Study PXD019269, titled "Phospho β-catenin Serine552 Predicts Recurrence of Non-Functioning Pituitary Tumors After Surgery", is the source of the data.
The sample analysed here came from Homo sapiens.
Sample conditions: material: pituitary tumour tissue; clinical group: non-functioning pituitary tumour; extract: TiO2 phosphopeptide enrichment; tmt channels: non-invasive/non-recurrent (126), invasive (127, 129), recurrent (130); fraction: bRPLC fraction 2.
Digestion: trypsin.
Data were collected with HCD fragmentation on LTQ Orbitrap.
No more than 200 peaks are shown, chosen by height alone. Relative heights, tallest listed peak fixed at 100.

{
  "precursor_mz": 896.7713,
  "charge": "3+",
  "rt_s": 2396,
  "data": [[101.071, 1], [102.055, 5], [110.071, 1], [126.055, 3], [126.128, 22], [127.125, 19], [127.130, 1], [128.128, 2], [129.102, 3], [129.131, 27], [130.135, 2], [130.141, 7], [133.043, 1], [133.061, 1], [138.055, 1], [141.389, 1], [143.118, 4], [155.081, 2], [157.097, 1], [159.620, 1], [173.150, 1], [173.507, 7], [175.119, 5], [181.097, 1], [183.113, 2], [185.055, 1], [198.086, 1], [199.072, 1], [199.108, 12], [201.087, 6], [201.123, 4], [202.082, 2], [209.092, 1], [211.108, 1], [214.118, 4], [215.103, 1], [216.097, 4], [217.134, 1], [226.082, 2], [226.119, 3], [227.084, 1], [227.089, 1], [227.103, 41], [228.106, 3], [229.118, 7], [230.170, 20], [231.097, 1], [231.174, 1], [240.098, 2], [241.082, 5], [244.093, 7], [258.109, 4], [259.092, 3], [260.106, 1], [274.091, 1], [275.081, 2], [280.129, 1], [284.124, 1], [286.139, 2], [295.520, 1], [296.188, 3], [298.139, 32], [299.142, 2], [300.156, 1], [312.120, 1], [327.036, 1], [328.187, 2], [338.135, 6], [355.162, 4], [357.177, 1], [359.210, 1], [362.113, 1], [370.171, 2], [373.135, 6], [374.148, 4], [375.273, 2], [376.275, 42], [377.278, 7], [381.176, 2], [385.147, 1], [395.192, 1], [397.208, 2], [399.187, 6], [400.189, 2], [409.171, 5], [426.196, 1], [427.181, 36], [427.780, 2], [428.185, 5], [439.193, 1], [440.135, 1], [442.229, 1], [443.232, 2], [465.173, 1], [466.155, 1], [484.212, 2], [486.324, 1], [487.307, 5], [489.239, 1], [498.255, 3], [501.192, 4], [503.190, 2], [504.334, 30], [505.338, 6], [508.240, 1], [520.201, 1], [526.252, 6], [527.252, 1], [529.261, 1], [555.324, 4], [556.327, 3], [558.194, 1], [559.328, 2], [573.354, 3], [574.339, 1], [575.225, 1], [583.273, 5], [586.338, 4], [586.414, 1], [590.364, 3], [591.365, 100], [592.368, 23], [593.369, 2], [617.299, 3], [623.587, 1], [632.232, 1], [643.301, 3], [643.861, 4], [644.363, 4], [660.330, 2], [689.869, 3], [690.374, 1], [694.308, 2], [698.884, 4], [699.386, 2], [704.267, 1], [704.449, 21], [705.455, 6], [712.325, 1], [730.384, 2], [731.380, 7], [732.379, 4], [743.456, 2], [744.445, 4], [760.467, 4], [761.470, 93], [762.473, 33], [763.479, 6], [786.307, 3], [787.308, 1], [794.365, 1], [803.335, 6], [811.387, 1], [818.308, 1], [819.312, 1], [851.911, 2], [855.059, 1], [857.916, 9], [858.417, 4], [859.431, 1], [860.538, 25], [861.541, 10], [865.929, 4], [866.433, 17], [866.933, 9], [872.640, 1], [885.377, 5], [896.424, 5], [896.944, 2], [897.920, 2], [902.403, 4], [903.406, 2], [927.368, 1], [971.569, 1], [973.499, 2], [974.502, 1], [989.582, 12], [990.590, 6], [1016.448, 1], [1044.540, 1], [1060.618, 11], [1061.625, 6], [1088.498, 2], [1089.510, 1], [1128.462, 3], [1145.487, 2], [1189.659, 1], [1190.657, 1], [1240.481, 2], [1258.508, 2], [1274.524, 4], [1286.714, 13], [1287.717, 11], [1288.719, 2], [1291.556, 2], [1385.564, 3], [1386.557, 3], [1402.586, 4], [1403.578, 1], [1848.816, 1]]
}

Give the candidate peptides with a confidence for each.
LDVNSNC(cam)VNEEQPEAEVGISQK(tmt) [secure, 99%]

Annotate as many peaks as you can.
y(1) (376.275), y(2) (504.334), y(3) (591.365), y(3)(2+) (296.188), y(4) (704.449), y(5) (761.470), y(6) (860.538), y(7) (989.582), y(8) (1060.618), y(9) (1189.659), y(10) (1286.714), y(10)(2+) (643.861), b(2) (229.118), b(3) (328.187), b(4) (442.229), b(5) (529.261), b(6) (643.301), b(7) (803.335), b(8) (902.403), b(9) (1016.448), b(10) (1145.487), b(11) (1274.524), b(12) (1402.586), y(2)-H2O (486.324), y(2)-NH3 (487.307), y(3)-H2O (573.354), y(3)-NH3 (574.339), y(5)-H2O (743.456), y(5)-NH3 (744.445), y(7)-H2O (971.569), y(11)-H2O(2+) (698.884), b(2)-H2O (211.108), b(7)-NH3 (786.307), b(8)-NH3 (885.377), b(10)-NH3 (1128.462), b(12)-NH3 (1385.564), a(2) (201.123), int VG-CO (129.102), int VG (157.097), int SQ-H2O (198.086), int PE-CO (199.108), int EA (201.087), int NS (202.082), int PE-H2O (209.092), int VN (214.118), int DV (215.103), int SQ (216.097), int NE-H2O (226.082), int QP (226.119), int PE (227.103), int EE-CO (231.097), int EQ-H2O (240.098), int EE-H2O (241.082), int NE (244.093), int EQ (258.109), int EE (259.092), int C(cam)V (260.106), int NC(cam) (275.081), int PEA-H2O (280.129), int EVG (286.139), int PEA (298.139), int AEV (300.156), int EQP (355.162), int AEVG (357.177), int SNC(cam) (362.113), int NEE (373.135), int NC(cam)V (374.148), int QPEA (426.196), int PEAE (427.181), int NEEQ (501.192), int C(cam)VNE (503.190), int PEAEV (526.252), int PEAEVG (583.273), imm Q (101.071), imm E (102.055), imm C(cam) (133.043), whole tag (230.170), reporter ion (126.128), reporter ion (127.125), reporter ion (127.130), reporter ion (128.128), reporter ion (129.131), reporter ion (130.135), reporter ion (130.141), int PE isotope (228.106), whole tag isotope (231.174), int PEA isotope (299.142), y(1) isotope (377.278), int PEAE isotope (428.185), y(2) isotope (505.338), int PEAEV isotope (527.252), y(3) isotope (592.368), y(3) 2nd isotope (593.369), y(10)(2+) isotope (644.363), y(11)-H2O(2+) isotope (699.386), y(4) isotope (705.455), y(5) isotope (762.473), y(5) 2nd isotope (763.479), b(7)-NH3 isotope (787.308), y(6) isotope (861.541), b(8) isotope (903.406), y(7) isotope (990.590), y(8) isotope (1061.625), y(9) isotope (1190.657), y(10) isotope (1287.717), y(10) 2nd isotope (1288.719), b(12)-NH3 isotope (1386.557), b(12) isotope (1403.578)

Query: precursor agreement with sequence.
With a calculated m/z of 896.7710, the error comes to +0.3 ppm.

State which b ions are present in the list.
b2, b3, b4, b5, b6, b7, b8, b9, b10, b11 and b12.

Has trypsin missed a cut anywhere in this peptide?
Zero.

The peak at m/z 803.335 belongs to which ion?
Peak m/z 803.335 -> b(7): the first 7 residues (LDVNSNC), charge 1+.